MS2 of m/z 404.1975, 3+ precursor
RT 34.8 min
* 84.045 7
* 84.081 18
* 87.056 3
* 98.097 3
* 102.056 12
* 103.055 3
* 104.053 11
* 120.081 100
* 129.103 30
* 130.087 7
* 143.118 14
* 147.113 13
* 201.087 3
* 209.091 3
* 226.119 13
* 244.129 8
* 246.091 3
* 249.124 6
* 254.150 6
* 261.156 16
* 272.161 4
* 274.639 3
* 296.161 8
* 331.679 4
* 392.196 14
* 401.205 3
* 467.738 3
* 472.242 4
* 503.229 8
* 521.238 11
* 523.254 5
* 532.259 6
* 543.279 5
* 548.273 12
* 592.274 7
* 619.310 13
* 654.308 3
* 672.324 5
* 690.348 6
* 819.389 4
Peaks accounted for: 147.113 = y1 +K | 592.274 = y5 | 548.273 = b5 | 619.310 = b6 +A | 129.103 = y1-18 | 130.087 = y1-17 | 84.045 = imm(E-18) | 84.081 = imm(K-17) | 102.056 = imm(E) | 104.053 = imm(M)
Leading candidate: DAVYVAGQMEK, moderate; alternatively IGRSFEEMNK, very low
Observed mass: 1209.571 Da

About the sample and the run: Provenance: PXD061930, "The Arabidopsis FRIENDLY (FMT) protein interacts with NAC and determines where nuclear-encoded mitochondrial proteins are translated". Organism(s): Arabidopsis thaliana. The sample: material: seedlings; time: 8 days growth, 6 h biotin labelling; medium: liquid medium; extract: streptavidin-purified biotinylated proteins, on-bead trypsin digest. The protease used was trypsin. Spectrometer: Q Exactive Plus.